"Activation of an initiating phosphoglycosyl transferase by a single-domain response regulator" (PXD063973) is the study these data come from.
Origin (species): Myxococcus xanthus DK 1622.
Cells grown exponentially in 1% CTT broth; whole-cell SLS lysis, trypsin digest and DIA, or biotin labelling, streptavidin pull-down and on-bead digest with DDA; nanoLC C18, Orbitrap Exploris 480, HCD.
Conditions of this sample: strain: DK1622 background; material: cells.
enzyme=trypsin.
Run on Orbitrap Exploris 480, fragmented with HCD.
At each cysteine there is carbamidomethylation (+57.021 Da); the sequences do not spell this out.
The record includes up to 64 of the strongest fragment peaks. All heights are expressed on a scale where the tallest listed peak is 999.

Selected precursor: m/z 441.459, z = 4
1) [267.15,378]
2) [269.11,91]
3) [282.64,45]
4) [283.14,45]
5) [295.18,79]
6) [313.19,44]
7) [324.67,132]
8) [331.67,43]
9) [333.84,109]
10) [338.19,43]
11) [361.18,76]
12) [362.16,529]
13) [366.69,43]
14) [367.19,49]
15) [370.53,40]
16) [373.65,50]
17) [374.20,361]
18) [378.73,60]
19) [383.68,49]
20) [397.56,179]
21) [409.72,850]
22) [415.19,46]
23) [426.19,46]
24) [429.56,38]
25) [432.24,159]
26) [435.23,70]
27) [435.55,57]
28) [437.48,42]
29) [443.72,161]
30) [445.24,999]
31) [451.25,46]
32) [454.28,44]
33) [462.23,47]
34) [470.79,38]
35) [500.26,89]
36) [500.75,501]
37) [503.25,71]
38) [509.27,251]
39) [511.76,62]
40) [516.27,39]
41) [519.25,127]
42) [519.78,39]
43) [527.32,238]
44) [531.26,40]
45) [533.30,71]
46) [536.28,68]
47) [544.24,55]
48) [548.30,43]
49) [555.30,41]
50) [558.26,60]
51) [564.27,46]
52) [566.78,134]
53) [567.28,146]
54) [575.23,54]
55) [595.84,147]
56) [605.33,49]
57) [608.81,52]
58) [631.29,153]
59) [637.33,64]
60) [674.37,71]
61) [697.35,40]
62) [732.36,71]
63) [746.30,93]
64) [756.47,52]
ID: GNKDESDQAAVDAMRR
Assignment confidence: very high
PTMs: none; Intensity explained: 53%; Species: Myxococcus xanthus; Measured neutral mass: 1761.807 Da; Order not shown by the fragments: G1-N2, K3-D4, A13-R16
Annotation: 267.15 = y4^2 | 283.14 = b3-NH3 | 324.67 = y5^2 | 373.65 = b7^2 | 374.20 = y6^2 | 409.72 = y7^2 | 415.19 = b4 | 445.24 = y8^2 | 500.26 = y9-H2O^2 | 500.75 = y9-NH3^2 | 509.27 = y9^2 | 516.27 = y4-NH3 | 531.26 = y14^3 | 533.30 = y4 | 544.24 = b5 | 566.78 = y10^2 | 631.29 = y5-NH3 | 746.30 = b7